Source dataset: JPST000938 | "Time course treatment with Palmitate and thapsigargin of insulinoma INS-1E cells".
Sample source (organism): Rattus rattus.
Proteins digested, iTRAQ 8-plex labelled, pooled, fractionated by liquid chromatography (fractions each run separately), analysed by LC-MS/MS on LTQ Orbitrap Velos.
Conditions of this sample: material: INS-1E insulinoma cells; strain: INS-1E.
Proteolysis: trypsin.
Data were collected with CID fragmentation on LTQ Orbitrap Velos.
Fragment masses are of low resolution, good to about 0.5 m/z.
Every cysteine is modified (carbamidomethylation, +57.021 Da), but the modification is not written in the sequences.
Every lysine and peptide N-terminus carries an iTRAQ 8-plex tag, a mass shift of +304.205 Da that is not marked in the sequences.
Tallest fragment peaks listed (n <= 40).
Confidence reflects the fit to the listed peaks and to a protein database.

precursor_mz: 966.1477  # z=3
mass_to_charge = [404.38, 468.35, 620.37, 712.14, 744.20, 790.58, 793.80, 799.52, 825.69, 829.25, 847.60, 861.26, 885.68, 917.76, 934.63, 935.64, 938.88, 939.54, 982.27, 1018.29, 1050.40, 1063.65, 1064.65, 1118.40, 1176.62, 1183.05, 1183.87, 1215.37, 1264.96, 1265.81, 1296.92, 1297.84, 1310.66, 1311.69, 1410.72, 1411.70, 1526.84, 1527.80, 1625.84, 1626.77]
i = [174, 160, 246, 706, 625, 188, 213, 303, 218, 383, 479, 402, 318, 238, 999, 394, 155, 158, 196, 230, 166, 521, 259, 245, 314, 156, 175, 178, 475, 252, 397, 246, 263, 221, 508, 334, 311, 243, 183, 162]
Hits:
1. YSEDRIGM[Oxidation]VDYALESGGASVISTR, 90%
Modified residues: oxidation on M8
Molecular formula: C116[13C]7H198N33[15N]O44S
Calculated monoisotopic mass: 2895.4227 Da
Matched intensity: 53%
Bond coverage: 10 of 23
From protein: Similar to SUN2 (Predicted), isoform CRA_a (Sun2, A6HST7)
Position in protein: 552-575
Observed mass: 2895.421 Da
Stretches of unproven order: S2-D4, R5-D10, G17-A18, S19-R24
Fragment ions:
468.35 b1+
744.20 b10++
790.58 y8+
799.52 b4+
825.69 b11++
847.60 y9+
861.26 b12++
917.76 b13++
934.63 y10+
935.64 y10+ isotope
982.27 b14++
1063.65 y11+
1064.65 y11+ isotope
1118.40 b18++
1176.62 y12+
1215.37 y23++
1410.72 y14+
1411.70 y14+ isotope